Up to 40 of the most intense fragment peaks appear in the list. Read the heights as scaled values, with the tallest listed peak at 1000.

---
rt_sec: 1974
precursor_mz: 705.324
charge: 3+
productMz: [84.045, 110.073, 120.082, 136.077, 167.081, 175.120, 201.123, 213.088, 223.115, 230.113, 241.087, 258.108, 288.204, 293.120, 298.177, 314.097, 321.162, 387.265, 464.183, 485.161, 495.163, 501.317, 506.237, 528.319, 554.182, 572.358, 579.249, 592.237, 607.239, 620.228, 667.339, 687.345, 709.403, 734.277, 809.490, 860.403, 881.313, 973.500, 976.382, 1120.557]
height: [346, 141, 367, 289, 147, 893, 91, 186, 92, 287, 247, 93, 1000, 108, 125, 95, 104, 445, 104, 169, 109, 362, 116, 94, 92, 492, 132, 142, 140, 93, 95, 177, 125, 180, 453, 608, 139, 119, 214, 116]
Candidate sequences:
1. QEEDSYEIFIC(triox)HANVIR 90%
Modified residues: trioxidation on C11; Formula: C90H136N24O33S; Backbone bonds with an ion: 11 of 16; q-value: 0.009; Taxon: Homo sapiens; Order not fixed by the main ion series: Q1-E2, E3-E7
Fragment ions: 288.204 -> y2, 175.120 -> y1, 860.403 -> y7, 572.358 -> y5, 387.265 -> y3, 120.082 -> immonium F, 501.317 -> y4, 84.045 -> immonium E-H2O, 136.077 -> immonium Y, 230.113 -> a2, 976.382 -> b8-H2O, 734.277 -> b6-H2O, 485.161 -> b4-NH3, 110.073 -> immonium H, 881.313 -> b7, 709.403 -> y6, 973.500 -> y8, 1120.557 -> y9, 258.108 -> b2

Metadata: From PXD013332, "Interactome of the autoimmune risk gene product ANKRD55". Species: Homo sapiens. Sample conditions: strain: HEK293; material: cells; genotype: overexpression of FLAG-ANKRD55 isoform 001; extract: total protein extract, FLAG immunoprecipitate; method: nanoLC-MS/MS, LTQ Orbitrap XL, DDA CID. Proteolysis was carried out with trypsin. Fragmentation: CID.